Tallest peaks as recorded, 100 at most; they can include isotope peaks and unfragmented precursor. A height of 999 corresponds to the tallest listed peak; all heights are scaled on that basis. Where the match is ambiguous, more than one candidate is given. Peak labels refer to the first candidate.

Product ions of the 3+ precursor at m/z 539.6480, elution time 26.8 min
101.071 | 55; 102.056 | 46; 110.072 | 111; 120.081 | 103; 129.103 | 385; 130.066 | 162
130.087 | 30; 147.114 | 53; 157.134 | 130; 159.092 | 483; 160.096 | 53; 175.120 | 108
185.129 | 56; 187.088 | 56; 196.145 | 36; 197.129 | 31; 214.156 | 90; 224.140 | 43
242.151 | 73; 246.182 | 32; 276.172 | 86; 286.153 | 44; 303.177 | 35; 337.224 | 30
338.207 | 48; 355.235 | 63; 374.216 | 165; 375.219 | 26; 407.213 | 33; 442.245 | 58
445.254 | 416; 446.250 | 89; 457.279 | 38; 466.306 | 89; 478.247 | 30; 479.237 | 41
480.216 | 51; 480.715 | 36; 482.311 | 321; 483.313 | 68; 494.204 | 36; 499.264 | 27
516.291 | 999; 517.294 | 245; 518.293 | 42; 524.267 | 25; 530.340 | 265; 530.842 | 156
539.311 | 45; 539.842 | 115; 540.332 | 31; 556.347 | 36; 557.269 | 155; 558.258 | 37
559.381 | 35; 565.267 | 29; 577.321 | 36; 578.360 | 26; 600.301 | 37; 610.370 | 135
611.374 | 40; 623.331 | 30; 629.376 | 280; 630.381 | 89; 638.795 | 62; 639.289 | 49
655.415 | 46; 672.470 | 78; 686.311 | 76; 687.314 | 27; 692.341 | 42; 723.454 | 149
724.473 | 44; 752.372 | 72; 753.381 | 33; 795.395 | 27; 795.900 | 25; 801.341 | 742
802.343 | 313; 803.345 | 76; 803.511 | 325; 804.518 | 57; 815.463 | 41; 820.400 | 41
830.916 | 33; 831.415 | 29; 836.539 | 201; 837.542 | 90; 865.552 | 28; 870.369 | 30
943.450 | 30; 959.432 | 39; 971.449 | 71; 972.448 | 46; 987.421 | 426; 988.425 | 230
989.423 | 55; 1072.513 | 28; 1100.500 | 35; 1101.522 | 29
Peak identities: [(102.06, "Imm-E"), (120.08, "Imm-F"), (129.10, "y1-18"), (130.09, "y1-17"), (147.11, "y1"), (246.18, "y2"), (457.28, "y5"), (524.27, "b4"), (556.35, "y6"), (623.33, "b5"), (655.42, "y7"), (752.37, "b6"), (753.38, "b6 isotope"), (865.55, "y9")]
Hits:
1. RYFGVEPLVVGPGVK (90%)
Elemental formula: C77H121N19O19
Bonds covered: 8 of 14
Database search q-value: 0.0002
Source protein: Type III pantothenate kinase (coaX, A0A8S0WLA8)
Position in protein: 79-93
Taxon: Acididesulfobacillus acetoxydans
Measured neutral mass: 1615.922 Da
Probably co-isolated: RDGLDEDWLAAAQR/3 at m/z 539.27, with y1 175.12, y2 303.18, y3 374.22, b4 442.25, y4 445.25, y5 516.29, b5 557.27, y6 629.38, b6 686.31, b7 801.34, b8 987.42, b9 1100.50

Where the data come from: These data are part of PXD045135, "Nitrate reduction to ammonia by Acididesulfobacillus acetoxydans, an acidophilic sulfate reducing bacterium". The origin of the sample is Acididesulfobacillus acetoxydans. Recorded for this sample: strain: DSM 29876; material: cells; medium: anoxic basal medium with glycerol and yeast extract; time: mid-exponential phase; treatment: nitrate as electron acceptor (20 mM nitrate). Enzymatic digestion was performed using trypsin. Instrument used: Orbitrap Exploris 480. Fragmentation used: HCD.